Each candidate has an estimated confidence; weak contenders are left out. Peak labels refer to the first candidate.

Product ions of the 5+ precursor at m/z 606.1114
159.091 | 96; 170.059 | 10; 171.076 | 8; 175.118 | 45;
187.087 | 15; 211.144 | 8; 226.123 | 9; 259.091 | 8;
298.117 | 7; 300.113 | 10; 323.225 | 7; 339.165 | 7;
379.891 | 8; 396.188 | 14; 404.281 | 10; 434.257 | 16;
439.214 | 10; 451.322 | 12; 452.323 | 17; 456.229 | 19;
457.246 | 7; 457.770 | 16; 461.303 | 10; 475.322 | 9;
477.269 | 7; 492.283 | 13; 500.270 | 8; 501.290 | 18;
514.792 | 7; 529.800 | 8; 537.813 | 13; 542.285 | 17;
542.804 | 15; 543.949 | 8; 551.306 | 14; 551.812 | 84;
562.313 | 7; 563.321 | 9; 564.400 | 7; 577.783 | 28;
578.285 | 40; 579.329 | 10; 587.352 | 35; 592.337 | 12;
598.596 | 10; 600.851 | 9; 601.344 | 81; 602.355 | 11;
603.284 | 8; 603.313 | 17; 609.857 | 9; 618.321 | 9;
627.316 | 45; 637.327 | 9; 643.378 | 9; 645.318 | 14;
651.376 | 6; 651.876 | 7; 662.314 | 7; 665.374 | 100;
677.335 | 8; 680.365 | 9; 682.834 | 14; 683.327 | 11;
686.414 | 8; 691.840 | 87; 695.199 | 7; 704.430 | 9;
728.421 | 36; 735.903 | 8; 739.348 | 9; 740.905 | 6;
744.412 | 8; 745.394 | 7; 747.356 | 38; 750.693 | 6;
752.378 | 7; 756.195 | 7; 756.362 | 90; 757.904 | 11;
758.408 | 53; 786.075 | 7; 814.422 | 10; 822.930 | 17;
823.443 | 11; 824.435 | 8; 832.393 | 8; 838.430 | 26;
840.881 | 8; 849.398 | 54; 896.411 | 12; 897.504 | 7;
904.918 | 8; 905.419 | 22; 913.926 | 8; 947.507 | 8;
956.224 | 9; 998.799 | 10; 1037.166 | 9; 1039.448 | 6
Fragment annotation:
y1	175.12
y4	456.23
y7	838.43
y9^2+	577.78
y10^2+	627.32
y11^2+	691.84
y12^2+	756.36
y13^2+	849.40
b1	434.26
b5^2+	457.77
b6^2+	501.29
b7^2+	551.81
b8^2+	601.34
b9^2+	665.37
b10^2+	758.41
b11^2+	822.93
y10-H2O^2+	618.32
y11-H2O^2+	682.83
y11-NH3^2+	683.33
y12-H2O^2+	747.36
y13-NH3^2+	840.88
y14-NH3^2+	904.92
b3-NH3	686.41
b5-NH3	897.50
b6-H2O^2+	492.28
b7-H2O^2+	542.80
b8-H2O^2+	592.34
b11-NH3^2+	814.42
internal EE	259.09
imm W	159.09
y9^2+ 13C	578.29
Top hit: (+304.21)-EIRPNSTVQWEEVC(+57.02)RPWVSGHR (0.99)
Chemical formula: C126[13C]7H205N39[15N]2O38S
Monoisotopic mass: 3025.5265 Da
Matched intensity: 61%
Backbone bonds with an ion: 13 of 21
Stretches of unproven order: I2-N5, C14-R15, P16-V18, S19-H21

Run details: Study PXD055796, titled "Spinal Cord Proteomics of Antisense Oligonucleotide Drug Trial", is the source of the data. The sample originates from Homo sapiens. Urea lysis, LysC/trypsin digestion, HLB desalting, TMT labelling with a pooled internal standard per batch, high-pH reversed-phase offline fractionation, nano C18 180-min gradient, data-dependent HCD MS/MS on Orbitrap Astral. The sample: run type: fraction series; material: spinal cord tissue; extract: high-pH reversed-phase peptide fraction; fraction: 86. Proteins were digested with trypsin. Which instrument and fragmentation? Orbitrap Astral and HCD.